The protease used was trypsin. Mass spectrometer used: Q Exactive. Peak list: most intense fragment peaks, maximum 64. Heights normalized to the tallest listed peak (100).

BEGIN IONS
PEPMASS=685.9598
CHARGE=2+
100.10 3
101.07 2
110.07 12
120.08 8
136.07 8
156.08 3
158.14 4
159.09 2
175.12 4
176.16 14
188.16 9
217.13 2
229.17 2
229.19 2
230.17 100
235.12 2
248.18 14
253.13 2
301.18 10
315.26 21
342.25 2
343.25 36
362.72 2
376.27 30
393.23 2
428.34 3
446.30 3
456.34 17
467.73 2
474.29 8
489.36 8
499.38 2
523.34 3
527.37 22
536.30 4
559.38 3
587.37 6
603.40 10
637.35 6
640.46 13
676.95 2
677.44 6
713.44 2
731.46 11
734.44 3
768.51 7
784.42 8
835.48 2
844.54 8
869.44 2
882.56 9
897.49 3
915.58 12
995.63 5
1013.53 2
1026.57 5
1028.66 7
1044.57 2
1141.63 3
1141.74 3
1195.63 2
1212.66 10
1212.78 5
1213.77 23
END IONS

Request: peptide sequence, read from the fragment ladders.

A neutral mass of 1369.905 Da follows from the precursor at m/z 685.9598 with charge 2+.

With water plus a proton (19.018) as the starting point, the y ladder from the C-terminus reads:
y1 376.27: +357.25 = K(+229.16)
y2 489.36: +113.09 = L/I
y3 603.40: +114.04 = N
y4 731.46: +128.06 = Q
y5 844.54: +113.08 = L/I
y6 915.58: +71.04 = A
y7 1028.66: +113.08 = L/I
Gap between the last y ion and the whole peptide (MH+): 342.25 = L/I with the terminal +229.16

Beginning at a proton (1.007), read the b ions from the N-terminus:
b1 343.25: +342.24 = L/I with the terminal +229.16
b2 456.34: +113.09 = L/I
b3 527.37: +71.03 = A
b4 640.46: +113.09 = L/I
b5 768.51: +128.05 = Q
b6 882.56: +114.05 = N
b7 995.63: +113.07 = L/I
Delta mass, final b ion to full peptide (MH+ minus water): 357.27 = K(+229.16)

The peptide comes out as [TMT6plex]-LLAIQNIK[TMT6plex], calculated mass 1369.906 Da. These steps cannot tell L from I.

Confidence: confident, 99%
Peak identities: y1+ at 376.27, y2+ at 489.36, y3+ at 603.40, y4+ at 731.46, y5+ at 844.54, y6+ at 915.58, y7+ at 1028.66, b1+ at 343.25, b2+ at 456.34, b3+ at 527.37, b4+ at 640.46, b5+ at 768.51, b6+ at 882.56, b7+ at 995.63, y4-H2O+ at 713.44, a1+ at 315.26, a2+ at 428.34, a3+ at 499.38, p-H2O++ at 676.95, p-NH3++ at 677.44, immonium Q at 101.07, cleaved tag at 230.17